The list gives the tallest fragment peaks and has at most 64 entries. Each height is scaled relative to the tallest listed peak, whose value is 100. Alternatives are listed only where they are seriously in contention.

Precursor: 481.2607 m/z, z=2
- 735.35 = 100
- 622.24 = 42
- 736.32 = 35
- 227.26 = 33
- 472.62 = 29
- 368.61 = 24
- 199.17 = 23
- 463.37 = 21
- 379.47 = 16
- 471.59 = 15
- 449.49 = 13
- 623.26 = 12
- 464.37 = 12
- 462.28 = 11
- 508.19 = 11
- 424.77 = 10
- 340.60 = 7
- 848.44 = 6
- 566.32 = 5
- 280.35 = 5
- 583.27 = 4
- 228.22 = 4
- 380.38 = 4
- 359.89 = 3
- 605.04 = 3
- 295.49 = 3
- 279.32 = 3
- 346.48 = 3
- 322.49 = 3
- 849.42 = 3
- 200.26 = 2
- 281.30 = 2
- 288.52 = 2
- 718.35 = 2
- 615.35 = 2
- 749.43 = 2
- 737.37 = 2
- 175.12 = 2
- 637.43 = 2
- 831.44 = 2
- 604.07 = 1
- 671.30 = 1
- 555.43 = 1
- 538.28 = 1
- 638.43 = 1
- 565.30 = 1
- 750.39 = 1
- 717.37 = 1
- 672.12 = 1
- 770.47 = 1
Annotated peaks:
379.47	y(3)+ +GM(+15.99)R
508.19	y(4)+ +E
622.24	y(5)+ +N
735.35	y(6)+ +L
368.61	y(6)++
848.44	y(7)+ +L
424.77	y(7)++
227.26	b(2)+ +IL
583.27	b(5)+ +LNE
566.32	b(5)-NH3+
199.17	a(2)+
380.38	y(3)+ isotope
623.26	y(5)+ isotope
736.32	y(6)+ isotope
849.42	y(7)+ isotope
Assignment: ILLNEGM(+15.99)R
Certainty: 99%
Alternatives: n/a
Modified residues: oxidation on M7; Formula: C40H72N12O13S; Precursor error: +0.6 ppm; Intensity explained: 66%; Bond coverage: 5 of 7; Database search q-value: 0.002; Termini: one end was not made by the enzyme

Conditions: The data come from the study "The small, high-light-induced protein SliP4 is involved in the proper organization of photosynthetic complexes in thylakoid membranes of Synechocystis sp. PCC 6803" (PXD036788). The sample was sourced from Synechocystis sp. PCC 6803. Digestion: trypsin. The spectra were recorded on LTQ Orbitrap Velos. Fragments were measured at unit resolution, so match them within 0.5 m/z.